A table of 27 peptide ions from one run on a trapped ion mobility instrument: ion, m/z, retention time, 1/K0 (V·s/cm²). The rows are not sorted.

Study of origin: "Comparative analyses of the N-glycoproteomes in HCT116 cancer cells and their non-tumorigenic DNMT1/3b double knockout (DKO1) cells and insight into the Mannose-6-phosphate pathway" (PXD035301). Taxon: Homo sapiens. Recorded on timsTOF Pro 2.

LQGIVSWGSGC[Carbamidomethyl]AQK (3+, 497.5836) RT 27.1 min; 1/K0 = 0.783
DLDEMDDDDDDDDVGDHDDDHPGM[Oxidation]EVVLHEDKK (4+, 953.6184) RT 22.8 min; 1/K0 = 0.893
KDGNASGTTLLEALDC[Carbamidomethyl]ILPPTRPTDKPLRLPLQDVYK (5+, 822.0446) RT 48.4 min; 1/K0 = 1.005
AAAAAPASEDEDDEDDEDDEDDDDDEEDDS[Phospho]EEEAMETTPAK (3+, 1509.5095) RT 28.1 min; 1/K0 = 1.181
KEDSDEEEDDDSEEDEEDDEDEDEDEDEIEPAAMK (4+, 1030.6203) RT 26.0 min; 1/K0 = 1.002
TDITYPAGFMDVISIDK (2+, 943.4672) RT 48.5 min; 1/K0 = 1.151
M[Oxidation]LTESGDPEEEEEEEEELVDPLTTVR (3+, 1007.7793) RT 42.9 min; 1/K0 = 1.103
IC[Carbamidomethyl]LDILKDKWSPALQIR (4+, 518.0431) RT 40.9 min; 1/K0 = 0.838
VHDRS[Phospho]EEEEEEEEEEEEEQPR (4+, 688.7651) RT 14.0 min; 1/K0 = 0.873
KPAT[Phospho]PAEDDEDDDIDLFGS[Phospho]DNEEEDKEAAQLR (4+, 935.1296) RT 36.7 min; 1/K0 = 1.037
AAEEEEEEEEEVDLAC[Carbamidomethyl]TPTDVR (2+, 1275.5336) RT 30.0 min; 1/K0 = 1.260
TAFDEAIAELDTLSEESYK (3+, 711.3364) RT 50.1 min; 1/K0 = 0.964
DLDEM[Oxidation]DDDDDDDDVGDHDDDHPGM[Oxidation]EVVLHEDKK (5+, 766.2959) RT 19.7 min; 1/K0 = 0.935
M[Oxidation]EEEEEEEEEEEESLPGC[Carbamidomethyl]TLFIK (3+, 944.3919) RT 39.1 min; 1/K0 = 1.150
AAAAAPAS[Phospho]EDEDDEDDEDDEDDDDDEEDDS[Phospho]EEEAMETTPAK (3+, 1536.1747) RT 31.5 min; 1/K0 = 1.086
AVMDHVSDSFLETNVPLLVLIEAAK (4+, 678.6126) RT 51.6 min; 1/K0 = 0.914
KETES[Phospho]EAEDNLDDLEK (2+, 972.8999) RT 23.8 min; 1/K0 = 1.107
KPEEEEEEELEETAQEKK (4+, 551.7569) RT 16.5 min; 1/K0 = 0.798
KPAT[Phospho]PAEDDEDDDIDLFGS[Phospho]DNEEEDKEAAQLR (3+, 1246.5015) RT 36.7 min; 1/K0 = 1.114
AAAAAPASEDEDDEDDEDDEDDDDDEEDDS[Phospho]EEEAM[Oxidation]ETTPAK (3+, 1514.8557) RT 28.4 min; 1/K0 = 1.167
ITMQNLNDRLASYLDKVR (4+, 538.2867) RT 38.1 min; 1/K0 = 0.809
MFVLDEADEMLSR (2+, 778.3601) RT 44.8 min; 1/K0 = 1.015
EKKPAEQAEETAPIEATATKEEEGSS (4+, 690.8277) RT 17.6 min; 1/K0 = 0.802
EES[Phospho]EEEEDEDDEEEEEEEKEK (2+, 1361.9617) RT 14.0 min; 1/K0 = 1.245
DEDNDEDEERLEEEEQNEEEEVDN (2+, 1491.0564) RT 28.8 min; 1/K0 = 1.333
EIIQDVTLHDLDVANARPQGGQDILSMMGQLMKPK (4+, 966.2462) RT 49.1 min; 1/K0 = 1.155
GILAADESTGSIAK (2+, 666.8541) RT 22.7 min; 1/K0 = 0.950